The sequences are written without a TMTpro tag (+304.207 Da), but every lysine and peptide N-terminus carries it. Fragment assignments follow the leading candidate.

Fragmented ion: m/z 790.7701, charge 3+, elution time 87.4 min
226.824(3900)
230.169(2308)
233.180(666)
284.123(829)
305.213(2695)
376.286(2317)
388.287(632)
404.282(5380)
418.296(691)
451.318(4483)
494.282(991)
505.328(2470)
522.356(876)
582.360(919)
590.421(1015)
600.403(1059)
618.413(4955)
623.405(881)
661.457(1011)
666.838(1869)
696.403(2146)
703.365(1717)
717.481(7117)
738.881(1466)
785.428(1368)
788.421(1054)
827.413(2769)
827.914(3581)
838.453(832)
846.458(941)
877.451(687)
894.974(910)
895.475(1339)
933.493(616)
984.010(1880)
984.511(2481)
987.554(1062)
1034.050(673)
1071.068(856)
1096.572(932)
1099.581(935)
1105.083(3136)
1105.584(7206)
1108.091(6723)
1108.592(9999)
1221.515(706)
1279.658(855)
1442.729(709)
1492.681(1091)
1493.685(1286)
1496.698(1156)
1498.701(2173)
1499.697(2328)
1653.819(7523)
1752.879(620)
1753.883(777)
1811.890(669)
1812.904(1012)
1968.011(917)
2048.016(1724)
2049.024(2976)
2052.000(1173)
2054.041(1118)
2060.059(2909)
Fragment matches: no ion series assigned
Rank 1: no reliable match
Precursor neutral mass: 2369.288 Da

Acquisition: The protein sample was treated with trypsin for digestion. MS/MS acquired on Orbitrap Fusion Lumos.